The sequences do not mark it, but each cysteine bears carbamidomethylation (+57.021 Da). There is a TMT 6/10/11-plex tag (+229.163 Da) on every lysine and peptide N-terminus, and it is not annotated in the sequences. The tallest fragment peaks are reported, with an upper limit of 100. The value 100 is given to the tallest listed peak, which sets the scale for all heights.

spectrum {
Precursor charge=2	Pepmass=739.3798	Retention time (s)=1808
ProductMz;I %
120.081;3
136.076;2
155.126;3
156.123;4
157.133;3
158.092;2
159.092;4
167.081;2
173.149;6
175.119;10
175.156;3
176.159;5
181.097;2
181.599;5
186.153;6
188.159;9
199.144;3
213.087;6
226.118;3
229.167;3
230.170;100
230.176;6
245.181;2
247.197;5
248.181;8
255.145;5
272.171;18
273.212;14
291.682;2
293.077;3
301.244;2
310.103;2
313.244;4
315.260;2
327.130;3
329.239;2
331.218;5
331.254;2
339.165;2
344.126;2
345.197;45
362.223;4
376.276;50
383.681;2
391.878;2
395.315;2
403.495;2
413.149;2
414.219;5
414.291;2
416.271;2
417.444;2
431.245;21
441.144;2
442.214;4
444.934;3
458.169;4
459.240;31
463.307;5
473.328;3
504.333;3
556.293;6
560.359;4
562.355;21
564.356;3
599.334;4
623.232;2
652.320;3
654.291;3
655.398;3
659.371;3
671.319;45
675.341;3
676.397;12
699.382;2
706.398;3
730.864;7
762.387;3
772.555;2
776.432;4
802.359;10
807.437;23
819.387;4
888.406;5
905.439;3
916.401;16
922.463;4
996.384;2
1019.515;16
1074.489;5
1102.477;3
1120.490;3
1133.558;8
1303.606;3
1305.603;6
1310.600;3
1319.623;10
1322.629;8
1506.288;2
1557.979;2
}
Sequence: DNPDMNWK
Match probability: 0.99
Precursor mass error: +0.9 ppm
Share of listed intensity explained: 62%
Bonds covered: 7 of 7
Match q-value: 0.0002
Protein: DnaJ heat shock protein family (Hsp40) member C13 (Dnajc13, A0A8I6AFJ7)
Position in protein: 1963-1970
Species: Rattus norvegicus
Neutral mass: 1476.745 Da
Order taken from the database: none
Labelled peaks:
m/z 376.28: y1 +K
m/z 562.36: y2 +W
m/z 676.40: y3 +N
m/z 807.44: y4 +M
m/z 922.46: y5 +D
m/z 1019.52: y6 +P
m/z 1133.56: y7 +N
m/z 345.20: b1 +D
m/z 459.24: b2 +N
m/z 556.29: b3 +P
m/z 671.32: b4 +D
m/z 802.36: b5 +M
m/z 916.40: b6 +N
m/z 1102.48: b7 +W
m/z 659.37: y3-NH3
m/z 905.44: y5-NH3
m/z 442.21: b2-NH3
m/z 654.29: b4-NH3
m/z 431.25: a2
m/z 888.41: a6
m/z 1074.49: a7
m/z 730.86: p-NH3(2+)
m/z 213.09: PD internal
m/z 327.13: NPD internal
m/z 344.13: PDM internal
m/z 458.17: NPDM internal
m/z 159.09: imm(W)
m/z 230.17: whole tag

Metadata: The sample analysed here came from Rattus norvegicus. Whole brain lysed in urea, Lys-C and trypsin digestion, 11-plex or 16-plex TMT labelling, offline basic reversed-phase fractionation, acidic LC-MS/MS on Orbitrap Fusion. Experimental condition: material: whole brain. Proteins were digested with trypsin. MS2 spectra: HCD, acquired on Orbitrap Fusion.